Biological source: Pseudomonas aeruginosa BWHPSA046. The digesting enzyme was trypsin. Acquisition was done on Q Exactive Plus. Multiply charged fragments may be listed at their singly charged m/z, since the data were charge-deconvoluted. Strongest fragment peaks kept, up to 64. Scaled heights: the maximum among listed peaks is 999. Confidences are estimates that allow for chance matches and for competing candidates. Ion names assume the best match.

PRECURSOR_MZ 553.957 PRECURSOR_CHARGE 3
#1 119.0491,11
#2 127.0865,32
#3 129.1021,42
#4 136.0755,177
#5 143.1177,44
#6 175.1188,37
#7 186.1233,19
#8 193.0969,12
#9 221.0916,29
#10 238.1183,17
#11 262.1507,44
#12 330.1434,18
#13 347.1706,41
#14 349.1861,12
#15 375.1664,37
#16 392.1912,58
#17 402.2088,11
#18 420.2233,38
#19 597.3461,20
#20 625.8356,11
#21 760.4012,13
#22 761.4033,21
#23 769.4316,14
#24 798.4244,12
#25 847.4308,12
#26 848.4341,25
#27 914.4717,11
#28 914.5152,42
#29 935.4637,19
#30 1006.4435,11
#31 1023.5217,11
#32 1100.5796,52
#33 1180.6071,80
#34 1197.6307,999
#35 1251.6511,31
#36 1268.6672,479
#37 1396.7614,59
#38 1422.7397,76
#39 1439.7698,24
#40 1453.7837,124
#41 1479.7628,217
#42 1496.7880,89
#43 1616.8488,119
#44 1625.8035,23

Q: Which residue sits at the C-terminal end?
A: Arginine, R.

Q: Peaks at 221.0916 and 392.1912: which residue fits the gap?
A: The distance between the peaks is 171.0996, which fits the residue mass of lysine (K) with carbamylation, 171.1008.

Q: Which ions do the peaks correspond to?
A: y1 = 175.1188, y7 = 914.5152, y9 = 1100.5796, y10 = 1197.6307, y11 = 1268.6672, y12 = 1439.7698, y13 = 1496.7880, b2 = 221.0916, b3 = 392.1912, y6-NH3 = 798.4244, y10-NH3 = 1180.6071, y11-NH3 = 1251.6511, y11-H2O++ = 625.8356, y12-NH3 = 1422.7397, y13-NH3 = 1479.7628, b3-NH3 = 375.1664, a2 = 193.0969, Imm-Y = 136.0755

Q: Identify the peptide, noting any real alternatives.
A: YGK[Carbamyl]APGEVNEQLRR
ID confidence: high, 90%
Next best: none in contention

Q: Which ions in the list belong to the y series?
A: y1, y7, y9, y10, y11, y12 and y13.

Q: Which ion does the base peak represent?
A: m/z 1197.6307 represents y10, namely the last 10 residues (PGEVNEQLRR), charge 1+.

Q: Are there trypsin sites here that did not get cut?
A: 1 missed: after R13.

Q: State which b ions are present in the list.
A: b2 and b3.